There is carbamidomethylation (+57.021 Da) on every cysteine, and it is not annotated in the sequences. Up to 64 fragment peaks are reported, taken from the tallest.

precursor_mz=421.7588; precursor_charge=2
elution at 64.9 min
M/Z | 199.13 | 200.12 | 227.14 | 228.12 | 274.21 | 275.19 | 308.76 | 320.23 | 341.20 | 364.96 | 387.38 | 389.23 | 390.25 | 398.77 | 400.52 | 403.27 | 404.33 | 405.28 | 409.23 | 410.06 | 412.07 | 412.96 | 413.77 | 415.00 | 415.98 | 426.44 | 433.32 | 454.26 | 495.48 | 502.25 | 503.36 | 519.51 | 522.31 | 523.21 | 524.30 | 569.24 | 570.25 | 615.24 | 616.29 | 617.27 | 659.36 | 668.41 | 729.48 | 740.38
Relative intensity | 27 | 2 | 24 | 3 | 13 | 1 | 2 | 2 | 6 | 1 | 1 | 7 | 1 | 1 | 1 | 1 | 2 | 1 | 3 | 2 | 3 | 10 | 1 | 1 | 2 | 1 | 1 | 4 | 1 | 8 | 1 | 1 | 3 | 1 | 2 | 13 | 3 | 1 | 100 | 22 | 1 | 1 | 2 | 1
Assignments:
m/z 199.13: a2
m/z 227.14: b2
m/z 274.21: y2
m/z 308.76: y5++
m/z 341.20: b3
m/z 389.23: y3
m/z 390.25: y3 isotope
m/z 412.96: precursor-H2O++
m/z 454.26: b4
m/z 502.25: y4
m/z 503.36: y4 isotope
m/z 569.24: b5
m/z 570.25: b5 isotope
m/z 616.29: y5
m/z 617.27: y5 isotope
First choice: LINIDVR [99%]
Chemical formula: C37H67N11O11 | Monoisotopic mass: 841.5022 Da | Precursor mass error: +1.1 ppm | Share of listed intensity explained: 84% | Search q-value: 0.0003 | Precursor neutral mass: 841.503 Da | Residues whose order the peaks leave open: V6-R7

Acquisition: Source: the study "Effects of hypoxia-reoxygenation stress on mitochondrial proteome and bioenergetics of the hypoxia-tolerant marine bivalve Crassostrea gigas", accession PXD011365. Organism of origin: Magallana gigas. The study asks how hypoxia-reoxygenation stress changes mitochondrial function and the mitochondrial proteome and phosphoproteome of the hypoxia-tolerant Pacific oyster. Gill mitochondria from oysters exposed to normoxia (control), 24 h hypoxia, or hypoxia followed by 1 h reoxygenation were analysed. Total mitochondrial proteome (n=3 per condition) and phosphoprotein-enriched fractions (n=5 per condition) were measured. Digest: trypsin. Fragmentation: CID. The fragment scans are low resolution (about ±0.5 m/z).